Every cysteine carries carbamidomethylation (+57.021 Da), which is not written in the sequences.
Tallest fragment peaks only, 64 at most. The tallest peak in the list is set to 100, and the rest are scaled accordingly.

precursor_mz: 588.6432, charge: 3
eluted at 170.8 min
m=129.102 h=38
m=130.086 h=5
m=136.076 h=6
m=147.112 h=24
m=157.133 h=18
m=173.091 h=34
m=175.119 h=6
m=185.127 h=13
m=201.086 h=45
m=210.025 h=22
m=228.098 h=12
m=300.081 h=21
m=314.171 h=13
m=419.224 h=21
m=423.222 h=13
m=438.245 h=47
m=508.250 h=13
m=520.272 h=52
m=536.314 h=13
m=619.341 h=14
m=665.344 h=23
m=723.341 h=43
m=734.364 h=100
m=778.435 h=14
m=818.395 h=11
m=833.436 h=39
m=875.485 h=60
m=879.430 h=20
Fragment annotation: 129.102 y1-H2O | 130.086 y1-NH3 | 147.112 y1 | 173.091 a2 | 201.086 b2 | 314.171 b3 | 419.224 y4 | 520.272 y5 | 619.341 y6 | 734.364 y7 | 818.395 b8 | 833.436 y8
Match: AELFTAGQLVDVTGQSK - 0.99
PTMs: none
Elemental formula: C77H126N20O27
Monoisotopic mass: 1762.9101 Da
Share of listed intensity explained: 54%
Backbone bonds with an ion: 9 of 16
From protein: Large ribosomal subunit protein uL3 (rplC, Q88QN5)
Position in protein: 98-114
Species: Pseudomonas putida
Stretches of unproven order: A1-E2, F4-Q8, G14-S16

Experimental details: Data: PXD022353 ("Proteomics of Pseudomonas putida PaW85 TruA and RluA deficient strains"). The sample material stems from Pseudomonas putida KT2440. Sample details: strain: PaW85 (KT2440 isogenic); material: whole cells; genotype: truA deletion; medium: M9 glucose + casamino acids; time: mid-log phase. Digested with trypsin. Recorded on LTQ Orbitrap XL.